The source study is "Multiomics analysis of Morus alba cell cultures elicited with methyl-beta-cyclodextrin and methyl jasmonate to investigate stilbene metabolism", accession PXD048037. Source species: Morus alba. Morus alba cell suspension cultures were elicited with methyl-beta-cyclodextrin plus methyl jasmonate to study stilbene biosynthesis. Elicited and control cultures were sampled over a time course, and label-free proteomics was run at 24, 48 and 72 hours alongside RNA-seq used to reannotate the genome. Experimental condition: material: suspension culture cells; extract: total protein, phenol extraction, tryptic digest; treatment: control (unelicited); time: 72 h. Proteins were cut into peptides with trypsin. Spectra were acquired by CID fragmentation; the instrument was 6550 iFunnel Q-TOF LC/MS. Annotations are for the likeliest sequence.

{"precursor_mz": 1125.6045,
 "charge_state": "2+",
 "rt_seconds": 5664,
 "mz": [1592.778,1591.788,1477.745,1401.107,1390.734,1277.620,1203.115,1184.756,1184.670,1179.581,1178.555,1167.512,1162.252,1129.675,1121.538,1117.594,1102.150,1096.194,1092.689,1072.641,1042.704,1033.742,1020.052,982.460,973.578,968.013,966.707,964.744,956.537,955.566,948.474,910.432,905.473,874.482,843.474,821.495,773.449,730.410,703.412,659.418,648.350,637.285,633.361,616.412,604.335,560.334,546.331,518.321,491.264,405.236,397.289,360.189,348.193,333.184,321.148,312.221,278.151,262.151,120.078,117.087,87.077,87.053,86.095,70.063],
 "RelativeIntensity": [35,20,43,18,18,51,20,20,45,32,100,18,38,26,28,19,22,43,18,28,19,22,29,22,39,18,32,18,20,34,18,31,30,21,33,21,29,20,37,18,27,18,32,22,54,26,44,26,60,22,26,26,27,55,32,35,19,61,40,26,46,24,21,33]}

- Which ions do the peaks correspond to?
  86.10 (immonium L/I), 262.15 (y2), 333.18 (y3), 348.19 (int LAY), 491.26 (y5), 546.33 (b5), 604.34 (y6), 659.42 (b6), 703.41 (y7), 773.45 (b7), 843.47 (b8-NH3), 905.47 (y9), 955.57 (b9-H2O), 956.54 (b9-NH3), 973.58 (b9), 1072.64 (b10), 1121.54 (y11), 1129.68 (b11), 1178.56 (y12), 1277.62 (y13), 1390.73 (y14), 1477.75 (y15), 1591.79 (y16), 1592.78 (y16+i)

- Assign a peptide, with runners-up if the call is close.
  VVLAYLNSLVGSESDVLASASR
Posterior probability: 0.99
Alternatives: nothing close